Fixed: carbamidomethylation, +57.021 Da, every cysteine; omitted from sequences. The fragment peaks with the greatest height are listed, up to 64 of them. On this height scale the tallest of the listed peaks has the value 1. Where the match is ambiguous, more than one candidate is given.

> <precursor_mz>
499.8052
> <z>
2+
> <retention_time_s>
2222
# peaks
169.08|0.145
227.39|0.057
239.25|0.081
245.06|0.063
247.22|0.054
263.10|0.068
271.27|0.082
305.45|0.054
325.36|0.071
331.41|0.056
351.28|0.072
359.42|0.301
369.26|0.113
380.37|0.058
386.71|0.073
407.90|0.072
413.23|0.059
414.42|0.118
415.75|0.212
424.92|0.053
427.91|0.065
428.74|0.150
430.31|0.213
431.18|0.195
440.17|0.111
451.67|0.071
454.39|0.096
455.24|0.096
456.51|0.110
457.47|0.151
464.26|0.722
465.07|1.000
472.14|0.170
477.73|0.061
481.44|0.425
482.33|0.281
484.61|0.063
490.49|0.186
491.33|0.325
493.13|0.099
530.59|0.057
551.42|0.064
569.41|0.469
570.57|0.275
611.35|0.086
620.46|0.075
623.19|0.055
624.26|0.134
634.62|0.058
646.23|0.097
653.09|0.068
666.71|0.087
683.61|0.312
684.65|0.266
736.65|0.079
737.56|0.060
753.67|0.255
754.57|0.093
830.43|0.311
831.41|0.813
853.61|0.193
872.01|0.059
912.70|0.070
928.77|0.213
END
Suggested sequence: APFNPIIVK
Confidence: confident
Could also be: n/a
Modified residues: none; Elemental formula: C49H79N11O11; Theoretical neutral mass: 997.5961 Da; Mass error: -0.2 ppm; Cleavages seen: 6 of 8; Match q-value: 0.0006; Precursor neutral mass: 997.596 Da
Assignments:
b2 169.08
y3 359.42
b4-NH3 413.23
y7^2+ 415.75
b4 430.31
y8^2+ 464.26
y5-H2O 551.42
y5 569.41
y6 683.61
b7 753.67
b7 isotope 754.57
y7 830.43

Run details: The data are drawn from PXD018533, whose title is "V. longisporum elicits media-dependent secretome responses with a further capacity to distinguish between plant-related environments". Taxon: Verticillium longisporum. Sample conditions: strain: Vl43; material: culture supernatant (exoproteome); medium: simulated xylem medium; time: 4 days in test medium after 4 days pre-culture. Protease: trypsin. Data were collected with CID fragmentation on LTQ Orbitrap Velos. Fragment m/z values are accurate only to about 0.5.